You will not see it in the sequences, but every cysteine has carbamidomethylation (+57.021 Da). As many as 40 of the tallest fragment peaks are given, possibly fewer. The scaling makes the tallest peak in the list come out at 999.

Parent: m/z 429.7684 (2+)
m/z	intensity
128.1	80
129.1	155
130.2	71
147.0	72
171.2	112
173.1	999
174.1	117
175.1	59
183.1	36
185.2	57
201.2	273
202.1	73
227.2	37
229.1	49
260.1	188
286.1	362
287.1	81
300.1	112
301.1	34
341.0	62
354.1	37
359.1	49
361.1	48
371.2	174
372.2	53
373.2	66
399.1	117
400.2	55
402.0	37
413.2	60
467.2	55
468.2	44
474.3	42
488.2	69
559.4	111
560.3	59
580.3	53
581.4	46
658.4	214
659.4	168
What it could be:
1) TVVADILK | 99%
Elemental formula: C39H71N9O12
Intensity explained: 55%
Bonds covered: 6 of 7
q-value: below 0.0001
Protein match: Glutaredoxin (Tery_0356, Q119J9)
Location: 318-325
Precursor neutral mass: 857.522 Da
Residues the ladder does not order: T1-V2
Matched peaks:
128.1	80	none
129.1	155	y1-H2O+
130.2	71	none
147.0	72	y1+
171.2	112	none
173.1	999	a2+
174.1	117	none
175.1	59	none
183.1	36	b2-H2O+
185.2	57	none
201.2	273	b2+
202.1	73	none
227.2	37	none
229.1	49	none
260.1	188	y2+
286.1	362	none
287.1	81	none
300.1	112	b3+
301.1	34	none
341.0	62	none
354.1	37	none
359.1	49	none
361.1	48	none
371.2	174	b4+
372.2	53	b4+ isotope
373.2	66	y3+
399.1	117	none
400.2	55	none
402.0	37	none
413.2	60	none
467.2	55	none
468.2	44	none
474.3	42	none
488.2	69	y4+
559.4	111	y5+
560.3	59	none
580.3	53	none
581.4	46	none
658.4	214	y6+
659.4	168	none

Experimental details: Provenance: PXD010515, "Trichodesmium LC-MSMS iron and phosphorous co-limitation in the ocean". The sample derives from Trichodesmium erythraeum IMS101. The sample: strain: IMS101. Digestion enzyme: trypsin. Spectrometer: Orbitrap Fusion. Fragment masses are of low resolution, good to about 0.5 m/z.